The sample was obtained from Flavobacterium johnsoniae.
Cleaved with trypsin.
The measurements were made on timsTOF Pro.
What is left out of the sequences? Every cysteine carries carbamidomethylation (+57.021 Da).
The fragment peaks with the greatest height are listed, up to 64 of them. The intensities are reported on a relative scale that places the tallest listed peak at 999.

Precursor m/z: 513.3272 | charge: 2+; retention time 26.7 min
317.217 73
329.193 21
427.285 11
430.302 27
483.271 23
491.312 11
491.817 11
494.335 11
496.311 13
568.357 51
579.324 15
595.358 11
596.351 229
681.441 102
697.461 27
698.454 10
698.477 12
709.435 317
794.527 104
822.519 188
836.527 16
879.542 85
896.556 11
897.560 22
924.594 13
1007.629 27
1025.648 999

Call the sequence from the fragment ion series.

For precursor m/z 513.3272 and charge 2+: neutral mass 1024.640 Da.

y ladder (C-terminus first), start = water + proton (19.018):
y 317.217: +298.199 = unidentified residues
y 430.302: +113.085 = L/I
y 697.461: +267.159 = unidentified residues
y 924.594: +227.133 = a gap that may be A + R, or L/I + N, or Q + V (this step gives no order)
Delta mass, final y ion to intact peptide (MH+): 101.05 = T

The b series goes from the N-terminus, and its starting value is a proton (1.007):
b 329.193: +328.186 = unidentified residues
b 483.271: +154.078 = a gap that may be G + P (this step gives no order)
b 596.351: +113.080 = L/I
b 709.435: +113.084 = L/I
b 822.519: +113.084 = L/I
b 879.542: +57.023 = G
The whole peptide (MH+ - H2O) lies 128.09 above the last b ion, matching K

Sequence with mass gaps: T[227.133][154.078]LLLGK. Leu and Ile weigh the same, so both are written L.

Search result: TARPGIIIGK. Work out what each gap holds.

- AR: calculated 227.138, observed 227.133
- PG: calculated 154.074, observed 154.078
Peptide mass: 1024.639 Da (calculated).

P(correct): 0.99
Assignments:
| m/z | ion |
|---|---|
| 317.217 | y3 |
| 430.302 | y4 |
| 697.461 | y7 |
| 427.285 | y8++ |
| 924.594 | y9 |
| 329.193 | b3 |
| 483.271 | b5 |
| 596.351 | b6 |
| 709.435 | b7 |
| 822.519 | b8 |
| 879.542 | b9 |
| 836.527 | y8-NH3 |
| 579.324 | b6-NH3 |
| 568.357 | a6 |
| 681.441 | a7 |
| 794.527 | a8 |
| 1025.648 | prec |
| 494.335 | int. PGIII |